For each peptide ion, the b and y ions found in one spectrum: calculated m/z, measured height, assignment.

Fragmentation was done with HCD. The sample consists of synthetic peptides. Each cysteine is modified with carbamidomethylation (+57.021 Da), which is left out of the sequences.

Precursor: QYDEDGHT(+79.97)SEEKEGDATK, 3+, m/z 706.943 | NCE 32
147.113 = 959 (y1); 246.127 = 360 (y5++); 248.160 = 350 (y2); 292.129 = 290 (b2); 319.198 = 999 (y3)
374.695 = 200 (y7++); 439.217 = 290 (y8++); 491.246 = 549 (y5); 547.254 = 380 (y10++); 620.289 = 939 (y6)
734.801 = 819 (y13++); 748.384 = 490 (y7); 792.315 = 589 (y14++); 843.302 = 290 (b14++); 877.426 = 400 (y8)
914.349 = 959 (y16++); 995.881 = 210 (y17++); 1006.469 = 180 (y9); 1093.501 = 370 (y10)

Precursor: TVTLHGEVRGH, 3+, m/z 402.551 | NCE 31
156.077 = 30 (y1); 201.123 = 110 (b2); 213.098 = 20 (y2); 234.638 = 30 (y4++); 302.171 = 20 (b3)
327.670 = 230 (y6++); 369.199 = 20 (y3); 396.199 = 999 (y7++); 452.741 = 90 (y8++); 468.268 = 80 (y4)
503.265 = 290 (y9++); 552.799 = 70 (y10++); 597.310 = 50 (y5); 654.332 = 450 (y6); 791.391 = 130 (y7)

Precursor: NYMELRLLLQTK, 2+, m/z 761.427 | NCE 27
147.113 = 350 (y1); 248.160 = 999 (y2); 278.114 = 470 (b2); 376.219 = 420 (y3); 409.154 = 230 (b3)
460.737 = 50 (b7++); 489.303 = 589 (y4); 492.832 = 70 (y8++); 517.279 = 90 (b8++); 538.197 = 110 (b4)
557.353 = 40 (y9++); 573.821 = 90 (b9++); 602.387 = 130 (y5); 622.873 = 350 (y10++); 637.850 = 140 (b10++)
651.281 = 30 (b5); 688.374 = 130 (b11++); 704.405 = 230 (y11++); 715.471 = 130 (y6); 807.382 = 170 (b6)
871.572 = 130 (y7); 920.466 = 180 (b7); 984.656 = 240 (y8); 1033.550 = 739 (b8); 1113.699 = 240 (y9)
1146.634 = 869 (b9); 1244.740 = 390 (y10); 1274.693 = 879 (b10); 1375.740 = 320 (b11)

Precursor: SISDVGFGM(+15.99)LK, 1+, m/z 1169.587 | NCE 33
147.113 = 85 (y1); 201.123 = 254 (b2); 260.197 = 254 (y2); 403.182 = 440 (b4); 407.232 = 406 (y3)
464.254 = 914 (y4); 502.251 = 203 (b5); 559.272 = 203 (b6); 611.322 = 356 (y5); 668.344 = 999 (y6)
706.341 = 102 (b7); 763.362 = 186 (b8); 767.412 = 626 (y7); 882.439 = 152 (y8); 910.398 = 85 (b9)
969.471 = 237 (y9)

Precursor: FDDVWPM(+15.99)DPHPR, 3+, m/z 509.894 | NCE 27
253.645 = 110 (y4++); 263.103 = 190 (b2); 272.172 = 100 (y2); 378.130 = 380 (b3); 384.677 = 30 (y6++)
409.231 = 10 (y3); 433.203 = 999 (y7++); 477.198 = 70 (b4); 506.283 = 310 (y4); 526.243 = 609 (y8++)
575.777 = 30 (y9++); 621.310 = 50 (y5); 633.290 = 90 (y10++); 663.277 = 40 (b5); 690.804 = 60 (y11++)
768.346 = 40 (y6); 865.398 = 270 (y7); 1051.478 = 20 (y8)

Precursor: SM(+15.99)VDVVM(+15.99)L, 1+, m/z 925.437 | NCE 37
235.075 = 999 (b2); 279.137 = 220 (y2); 334.143 = 260 (b3); 378.206 = 60 (y3); 449.170 = 619 (b4)
548.238 = 130 (b5); 647.307 = 10 (b6)

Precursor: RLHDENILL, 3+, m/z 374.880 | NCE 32
132.102 = 280 (y1); 204.129 = 70 (b3++); 245.186 = 50 (y2); 261.643 = 430 (b4++); 270.192 = 50 (b2)
326.164 = 539 (b5++); 383.186 = 999 (b6++); 407.251 = 200 (b3); 439.728 = 60 (b7++); 522.278 = 270 (b4)
651.321 = 250 (b5); 765.364 = 909 (b6); 878.448 = 40 (b7)

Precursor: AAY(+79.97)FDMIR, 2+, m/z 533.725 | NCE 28
143.081 = 220 (b2); 175.119 = 150 (y1); 288.203 = 90 (y2); 386.111 = 240 (b3); 419.243 = 180 (y3)
498.206 = 549 (y7++); 534.270 = 430 (y4); 648.207 = 30 (b5); 681.339 = 629 (y5); 924.369 = 999 (y6)
995.406 = 110 (y7)

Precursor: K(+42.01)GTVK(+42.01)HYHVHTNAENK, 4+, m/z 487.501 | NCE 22
147.113 = 140 (y1); 228.134 = 80 (b2); 261.156 = 440 (y2); 338.667 = 210 (y6++); 368.211 = 180 (b6++)
407.196 = 60 (y7++); 424.560 = 210 (b10+++); 450.550 = 60 (y11+++); 456.730 = 60 (y8++); 458.242 = 160 (b11+++)
461.235 = 300 (y4); 496.257 = 290 (b12+++); 507.252 = 70 (y12+++); 518.272 = 70 (b8++); 519.936 = 240 (b13+++)
525.260 = 170 (y9++); 540.274 = 140 (y13+++); 562.950 = 919 (b14+++); 567.806 = 50 (b9++); 573.957 = 460 (y14+++)
575.278 = 180 (y5); 592.964 = 999 (y15+++); 600.964 = 200 (b15+++); 606.791 = 310 (y10++); 636.336 = 230 (b10++)
675.321 = 220 (y11++); 676.326 = 250 (y6); 779.400 = 60 (b13++)

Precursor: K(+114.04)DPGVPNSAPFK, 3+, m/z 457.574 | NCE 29
147.113 = 160 (y1); 228.116 = 20 (b3++); 256.627 = 20 (b4++); 294.181 = 60 (y2); 358.172 = 340 (b2)
380.703 = 999 (y7++); 391.234 = 519 (y3); 455.225 = 30 (b3); 462.271 = 80 (y4); 507.274 = 20 (y10++)
512.246 = 849 (b4); 549.303 = 250 (y5); 611.315 = 699 (b5); 663.346 = 460 (y6); 760.399 = 679 (y7)

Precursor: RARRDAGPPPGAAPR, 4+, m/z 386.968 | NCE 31
175.119 = 40 (y1); 219.130 = 50 (b5+++); 242.809 = 20 (b6+++); 261.816 = 420 (b7+++); 272.172 = 50 (y2)
284.664 = 20 (y6++); 294.167 = 999 (b8+++); 326.518 = 370 (b9+++); 333.190 = 20 (y7++); 343.209 = 30 (y3)
358.869 = 10 (b10+++); 377.876 = 40 (b11+++); 392.220 = 130 (b7++); 414.246 = 60 (y4); 440.747 = 50 (b8++)
471.267 = 300 (y5); 489.273 = 10 (b9++); 566.310 = 40 (b11++); 568.320 = 370 (y6); 665.373 = 30 (y7)

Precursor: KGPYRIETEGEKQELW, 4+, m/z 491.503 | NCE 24
205.097 = 599 (y1); 318.181 = 30 (y2); 422.737 = 10 (b7++); 463.577 = 20 (b12+++); 473.261 = 20 (b8++)
506.263 = 60 (b13+++); 506.591 = 40 (y12+++); 537.783 = 50 (b9++); 549.278 = 280 (b14+++); 566.293 = 60 (b10++)
586.972 = 999 (b15+++); 630.815 = 180 (b11++); 694.862 = 70 (b12++); 703.377 = 20 (y5); 758.891 = 30 (b13++)
759.383 = 30 (y12++); 823.413 = 20 (b14++)